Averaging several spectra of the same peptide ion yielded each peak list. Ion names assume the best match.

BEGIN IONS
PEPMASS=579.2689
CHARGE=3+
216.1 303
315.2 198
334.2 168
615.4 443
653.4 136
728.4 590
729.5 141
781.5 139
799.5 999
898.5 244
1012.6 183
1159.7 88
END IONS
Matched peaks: y5 = 615.4, y6 +L = 728.4, y7 +A = 799.5, y8 +V = 898.5, y9 +N = 1012.6, y10 +F = 1159.7, b3 +NEA = 315.2, y7-H2O = 781.5, b12-H2O(2+) = 653.4, a2 = 216.1, y6 isotope = 729.5
Putative IDs:
1. NEAFDFNVALSDHEK	0.99
Modifications: none
Matched intensity: 95%

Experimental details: The sample was prepared from Zea mays. Spectra were acquired by HCD fragmentation. Expect fragment mass errors of up to 0.5 m/z.